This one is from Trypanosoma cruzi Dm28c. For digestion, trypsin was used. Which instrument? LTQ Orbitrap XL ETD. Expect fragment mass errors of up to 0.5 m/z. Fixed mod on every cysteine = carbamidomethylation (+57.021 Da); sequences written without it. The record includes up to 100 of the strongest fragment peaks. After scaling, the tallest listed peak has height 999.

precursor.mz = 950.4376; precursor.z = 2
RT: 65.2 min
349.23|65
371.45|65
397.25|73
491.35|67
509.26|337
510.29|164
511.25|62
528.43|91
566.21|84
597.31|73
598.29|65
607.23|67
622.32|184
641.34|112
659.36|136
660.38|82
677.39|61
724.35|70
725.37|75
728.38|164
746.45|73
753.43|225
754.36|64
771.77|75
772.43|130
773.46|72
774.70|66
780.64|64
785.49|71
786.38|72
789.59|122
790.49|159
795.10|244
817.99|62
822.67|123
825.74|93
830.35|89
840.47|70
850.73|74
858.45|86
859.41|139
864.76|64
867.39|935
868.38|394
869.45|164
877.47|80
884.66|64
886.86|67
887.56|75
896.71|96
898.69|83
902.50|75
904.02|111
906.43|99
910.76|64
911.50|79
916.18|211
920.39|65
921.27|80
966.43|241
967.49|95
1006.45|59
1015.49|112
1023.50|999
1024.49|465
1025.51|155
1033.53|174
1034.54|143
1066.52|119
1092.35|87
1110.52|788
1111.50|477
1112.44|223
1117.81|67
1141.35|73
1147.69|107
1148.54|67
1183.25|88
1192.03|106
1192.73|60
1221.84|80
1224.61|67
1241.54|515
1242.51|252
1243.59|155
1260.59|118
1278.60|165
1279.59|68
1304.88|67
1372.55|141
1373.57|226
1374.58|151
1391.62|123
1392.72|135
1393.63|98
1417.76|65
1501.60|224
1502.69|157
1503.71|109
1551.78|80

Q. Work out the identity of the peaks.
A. 349.23 = y3, 509.26 = y4, 622.32 = y5, 753.43 = y6, 867.39 = y7, 966.43 = y8, 1023.50 = y9, 1110.52 = y10, 1241.54 = y11, 1372.55 = y12, 1501.60 = y13, 528.43 = b5, 659.36 = b6, 790.49 = b7, 877.47 = b8, 1033.53 = b10, 1147.69 = b11, 1278.60 = b12, 1391.62 = b13, 1551.78 = b14, 1006.45 = y9-NH3, 1224.61 = y11-NH3, 641.34 = b6-H2O, 772.43 = b7-H2O, 859.41 = b8-H2O, 1015.49 = b10-H2O, 1260.59 = b12-H2O, 906.43 = a9, 754.36 = y6 isotope, 773.46 = b7-H2O isotope, 868.38 = y7 isotope, 967.49 = y8 isotope, 1024.49 = y9 isotope, 1034.54 = b10 isotope, 1111.50 = y10 isotope, 1148.54 = b11 isotope, 1242.51 = y11 isotope, 1279.59 = b12 isotope, 1502.69 = y13 isotope

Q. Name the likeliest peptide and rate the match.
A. LTAIEMMSGVNMLCSDK 0.99

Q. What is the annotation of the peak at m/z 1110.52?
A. The ion y10 gives the peak at m/z 1110.52; it corresponds to the last 10 residues (SGVNMLCSDK), charge 1+.

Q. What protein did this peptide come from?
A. Plasma membrane ATPase (ECC02_007576, A0A7J6XYM2), residues 332 to 348 (not unique: other genes encoding it, 24).

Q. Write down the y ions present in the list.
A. y3, y4, y5, y6, y7, y8, y9, y10, y11, y12 and y13.